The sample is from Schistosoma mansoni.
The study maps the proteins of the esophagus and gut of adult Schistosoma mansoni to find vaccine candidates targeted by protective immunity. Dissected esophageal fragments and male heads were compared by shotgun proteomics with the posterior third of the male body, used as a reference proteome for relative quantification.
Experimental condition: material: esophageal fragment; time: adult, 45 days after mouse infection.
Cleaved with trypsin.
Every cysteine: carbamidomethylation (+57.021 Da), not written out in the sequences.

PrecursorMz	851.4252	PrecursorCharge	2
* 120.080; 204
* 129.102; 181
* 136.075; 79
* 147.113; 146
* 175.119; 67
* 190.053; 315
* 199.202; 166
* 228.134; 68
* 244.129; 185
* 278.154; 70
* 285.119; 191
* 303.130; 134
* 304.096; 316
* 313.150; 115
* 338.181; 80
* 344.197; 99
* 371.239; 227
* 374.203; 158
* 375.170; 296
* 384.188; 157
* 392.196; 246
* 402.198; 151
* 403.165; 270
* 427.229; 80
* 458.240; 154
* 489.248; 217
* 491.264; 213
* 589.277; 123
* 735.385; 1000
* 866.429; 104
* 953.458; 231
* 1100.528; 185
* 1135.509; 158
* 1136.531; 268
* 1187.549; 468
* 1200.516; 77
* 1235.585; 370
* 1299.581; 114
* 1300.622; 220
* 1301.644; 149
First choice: ASSGVLSFSMPFVNMK
Match confidence: 0.99
Mods: none | Chemical formula: C76H120N18O22S2 | Matched intensity: 58% | Cleavages seen: 11 of 15 | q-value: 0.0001 | Protein's organism: Schistosoma mansoni | Measured neutral mass: 1700.836 Da | Residues whose order the peaks leave open: A1-G4, P11-F12
Assignments:
120.080,immonium F
129.102,y1-H2O
147.113,y1
244.129,SGV internal
278.154,y2
285.119,b4-H2O
303.130,b4
344.197,PFV internal
374.203,a5
375.170,y3-NH3
384.188,b5-H2O
392.196,y3
402.198,b5
458.240,PFVN internal
491.264,y4
589.277,PFVNM internal
735.385,y6
866.429,y7
953.458,y8
1100.528,y9
1187.549,y10